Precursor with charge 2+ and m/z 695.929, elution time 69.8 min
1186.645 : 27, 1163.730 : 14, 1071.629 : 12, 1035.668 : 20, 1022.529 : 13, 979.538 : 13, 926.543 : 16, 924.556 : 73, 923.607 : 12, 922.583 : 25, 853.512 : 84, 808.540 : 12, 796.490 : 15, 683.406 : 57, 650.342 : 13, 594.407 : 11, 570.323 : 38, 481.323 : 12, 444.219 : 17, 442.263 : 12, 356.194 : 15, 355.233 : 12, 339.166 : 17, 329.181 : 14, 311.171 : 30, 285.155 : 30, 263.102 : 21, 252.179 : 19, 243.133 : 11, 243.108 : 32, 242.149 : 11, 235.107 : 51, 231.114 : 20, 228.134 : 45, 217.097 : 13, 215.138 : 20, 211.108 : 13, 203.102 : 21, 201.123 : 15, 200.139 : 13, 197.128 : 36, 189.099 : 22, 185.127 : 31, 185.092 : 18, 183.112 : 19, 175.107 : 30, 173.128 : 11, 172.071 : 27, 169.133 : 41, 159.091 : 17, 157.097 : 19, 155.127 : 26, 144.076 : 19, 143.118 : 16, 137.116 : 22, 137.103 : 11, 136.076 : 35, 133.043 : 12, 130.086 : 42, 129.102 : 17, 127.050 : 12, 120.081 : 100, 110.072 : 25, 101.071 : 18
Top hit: INGALNITLNLVK(+8.01)
Posterior probability: 99%
Explained intensity: 18% | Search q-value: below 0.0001 | From protein: Cytosolic carboxypeptidase 1 (AGTPBP1, Q9UPW5) | Protein positions: 155-167 | Order not shown by the fragments: I1-N2, I7-T8, N10-V12
Peaks accounted for: y1-18 137.116 | y1 155.127 | a2 200.139 | b2-17 211.108 | b2 228.134 | b3 285.155 | b4-17 339.166 | b4 356.194 | y4 481.323 | y5 594.407 | y7 808.540 | y8 922.583 | y9 1035.668 | y11 1163.730

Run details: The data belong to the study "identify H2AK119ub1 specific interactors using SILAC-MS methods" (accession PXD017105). The sample was taken from Homo sapiens. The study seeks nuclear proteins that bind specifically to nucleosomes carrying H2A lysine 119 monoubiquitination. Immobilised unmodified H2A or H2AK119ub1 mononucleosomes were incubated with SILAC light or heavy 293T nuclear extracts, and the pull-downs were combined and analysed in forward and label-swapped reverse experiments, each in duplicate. Experimental condition: strain: HEK293T; material: nuclear extract pull-down; extract: mononucleosome pull-down, in-gel digest; bait: H2AK119ub1 mononucleosome and unmodified H2A mononucleosome mixed. Proteins were digested with trypsin. Acquired on Q Exactive with HCD.